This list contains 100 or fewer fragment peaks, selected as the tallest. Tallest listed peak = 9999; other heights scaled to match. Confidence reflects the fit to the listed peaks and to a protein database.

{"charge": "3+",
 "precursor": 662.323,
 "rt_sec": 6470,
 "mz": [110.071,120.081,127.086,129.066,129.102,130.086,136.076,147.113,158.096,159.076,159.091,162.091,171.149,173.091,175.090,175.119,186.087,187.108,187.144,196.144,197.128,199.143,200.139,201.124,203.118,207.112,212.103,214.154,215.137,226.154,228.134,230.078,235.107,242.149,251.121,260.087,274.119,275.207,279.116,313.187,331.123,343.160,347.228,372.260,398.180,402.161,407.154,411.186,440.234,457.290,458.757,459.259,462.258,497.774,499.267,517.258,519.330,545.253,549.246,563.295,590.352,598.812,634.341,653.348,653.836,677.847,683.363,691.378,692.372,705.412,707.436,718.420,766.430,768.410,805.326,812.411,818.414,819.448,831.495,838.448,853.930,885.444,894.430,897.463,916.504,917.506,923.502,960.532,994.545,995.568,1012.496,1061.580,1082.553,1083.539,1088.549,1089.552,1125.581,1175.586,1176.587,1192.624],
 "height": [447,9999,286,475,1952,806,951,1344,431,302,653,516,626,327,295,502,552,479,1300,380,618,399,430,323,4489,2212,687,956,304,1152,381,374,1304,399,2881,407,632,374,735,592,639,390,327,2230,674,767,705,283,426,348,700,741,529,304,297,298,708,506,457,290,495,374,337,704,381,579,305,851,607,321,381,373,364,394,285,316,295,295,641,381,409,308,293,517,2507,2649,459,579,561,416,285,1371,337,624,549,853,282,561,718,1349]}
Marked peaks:
  120.081 imm. F
  129.102 y1-18
  130.086 y1-17
  147.113 y1
  251.121 a2
  279.116 b2
  331.123 int(TND)
  343.160 int(NDL)
  347.228 y3
  402.161 int(ATND)
  462.258 y4
  590.352 y5
  653.348 y11^2
  718.420 y6
  818.414 y14^2
  831.495 y7
  853.930 y15^2
  960.532 y8
  1061.580 y9
  1175.586 y10-17
  1176.587 y10-17 M+1
  1192.624 y10
Call: FMATNDLMTELQKDSIK
Certainty: 0.90
Calculated monoisotopic mass: 1983.9645 Da
Explained intensity: 36%
Bond coverage: 12 of 16
Protein's organism: Mus musculus
Measured neutral mass: 1983.947 Da
Apparently also in the isolation window: VVNLEQPLC(+57.02)KPYTVVDVSAAMASEHLGRPK, charge 5, m/z 662.55; its peaks: b2 199.143, b3 313.187, y4 457.290, y8 923.502, y9 994.545, y10 1125.581

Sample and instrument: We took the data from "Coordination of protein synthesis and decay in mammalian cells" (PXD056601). The sample was taken from Mus musculus. Cleavage enzyme: trypsin. The instrument in this experiment was Orbitrap Exploris 480; ions were fragmented by HCD.